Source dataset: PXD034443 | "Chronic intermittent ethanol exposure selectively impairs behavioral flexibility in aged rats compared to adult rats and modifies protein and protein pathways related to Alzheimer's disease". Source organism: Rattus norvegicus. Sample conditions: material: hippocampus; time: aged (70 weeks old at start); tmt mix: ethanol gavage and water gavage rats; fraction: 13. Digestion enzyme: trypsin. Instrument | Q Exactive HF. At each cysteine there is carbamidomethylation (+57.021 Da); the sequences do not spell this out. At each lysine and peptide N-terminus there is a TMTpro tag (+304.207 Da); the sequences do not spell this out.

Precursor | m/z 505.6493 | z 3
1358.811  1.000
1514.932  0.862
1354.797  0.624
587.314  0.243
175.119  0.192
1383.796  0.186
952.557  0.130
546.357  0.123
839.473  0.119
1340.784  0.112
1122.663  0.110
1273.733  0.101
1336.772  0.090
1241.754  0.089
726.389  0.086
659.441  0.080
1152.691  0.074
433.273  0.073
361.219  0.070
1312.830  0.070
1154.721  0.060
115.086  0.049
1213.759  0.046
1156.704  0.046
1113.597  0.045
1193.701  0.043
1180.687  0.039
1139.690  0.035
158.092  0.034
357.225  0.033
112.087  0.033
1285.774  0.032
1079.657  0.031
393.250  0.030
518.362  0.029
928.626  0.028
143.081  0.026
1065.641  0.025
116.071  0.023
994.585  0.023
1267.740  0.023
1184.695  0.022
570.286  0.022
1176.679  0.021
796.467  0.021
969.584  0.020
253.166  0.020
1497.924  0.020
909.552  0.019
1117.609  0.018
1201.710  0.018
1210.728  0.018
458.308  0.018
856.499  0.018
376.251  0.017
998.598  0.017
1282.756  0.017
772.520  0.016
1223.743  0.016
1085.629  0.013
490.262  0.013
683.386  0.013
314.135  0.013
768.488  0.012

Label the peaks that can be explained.
112.09 (imm R-NH3), 158.09 (y1-NH3), 175.12 (y1), 314.14 (internal-PES), 361.22 (y3), 376.25 (b1), 433.27 (b2), 490.26 (y4), 518.36 (a3), 546.36 (b3), 570.29 (y5-NH3), 587.31 (y5), 659.44 (b4), 726.39 (y6-NH3), 772.52 (b5), 839.47 (y7-NH3), 856.50 (y7), 928.63 (b6), 952.56 (y8-NH3), 969.58 (y8), 1065.64 (y9-NH3), 1122.66 (y10-NH3), 1139.69 (y10), 1154.72 (b8), 1213.76 (a9), 1223.74 (b9-H2O), 1241.75 (b9), 1514.93 (parent)

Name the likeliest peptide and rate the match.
{"AGILLRPESVR": 0.99}

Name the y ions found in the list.
y1, y3, y4, y5, y7, y8 and y10.

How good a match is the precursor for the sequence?
Error in ppm: -0.3 (calculated m/z 505.6494).